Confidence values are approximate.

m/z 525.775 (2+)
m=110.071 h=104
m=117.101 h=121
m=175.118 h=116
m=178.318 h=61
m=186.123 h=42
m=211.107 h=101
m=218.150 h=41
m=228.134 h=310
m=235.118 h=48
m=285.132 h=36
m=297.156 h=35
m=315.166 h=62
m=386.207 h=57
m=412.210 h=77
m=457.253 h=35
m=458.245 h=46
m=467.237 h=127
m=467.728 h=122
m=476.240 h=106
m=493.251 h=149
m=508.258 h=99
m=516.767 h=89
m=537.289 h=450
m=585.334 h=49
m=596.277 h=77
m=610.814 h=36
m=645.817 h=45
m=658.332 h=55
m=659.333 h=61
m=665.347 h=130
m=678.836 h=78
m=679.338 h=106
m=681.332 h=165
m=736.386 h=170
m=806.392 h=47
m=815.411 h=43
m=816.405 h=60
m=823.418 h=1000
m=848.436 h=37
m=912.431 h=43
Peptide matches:
1. VQSAQPQHR, probability 0.99
Monoisotopic mass: 1049.5366 Da | Share of listed intensity explained: 67% | Backbone bonds with an ion: 6 of 8 | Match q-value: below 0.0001 | Order not fixed by the main ion series: P6-H8
Peak identities:
m=110.071 h=104 = H immonium
m=117.101 h=121 = ?
m=175.118 h=116 = y1
m=178.318 h=61 = ?
m=186.123 h=42 = ?
m=211.107 h=101 = b2-NH3
m=218.150 h=41 = ?
m=228.134 h=310 = b2
m=235.118 h=48 = ?
m=285.132 h=36 = ?
m=297.156 h=35 = b3-H2O
m=315.166 h=62 = b3
m=386.207 h=57 = b4
m=412.210 h=77 = y7 2+
m=457.253 h=35 = ?
m=458.245 h=46 = ?
m=467.237 h=127 = y8-H2O 2+
m=467.728 h=122 = y8-NH3 2+
m=476.240 h=106 = y8 2+
m=493.251 h=149 = ?
m=508.258 h=99 = ?
m=516.767 h=89 = precursor-H2O 2+
m=537.289 h=450 = y4
m=585.334 h=49 = ?
m=596.277 h=77 = ?
m=610.814 h=36 = ?
m=645.817 h=45 = ?
m=658.332 h=55 = ?
m=659.333 h=61 = ?
m=665.347 h=130 = y5
m=678.836 h=78 = ?
m=679.338 h=106 = ?
m=681.332 h=165 = ?
m=736.386 h=170 = y6
m=806.392 h=47 = y7-NH3
m=815.411 h=43 = ?
m=816.405 h=60 = ?
m=823.418 h=1000 = y7
m=848.436 h=37 = ?
m=912.431 h=43 = ?

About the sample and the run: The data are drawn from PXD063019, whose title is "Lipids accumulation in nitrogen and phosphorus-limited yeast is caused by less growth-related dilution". Organisms in this study: Yarrowia lipolytica and Rhodotorula toruloides. Experimental condition: strain: IFO0880; material: cells; method: label-free data-dependent acquisition, Orbitrap Fusion Lumos. The digestion used trypsin. Tandem mass spectra were obtained by HCD.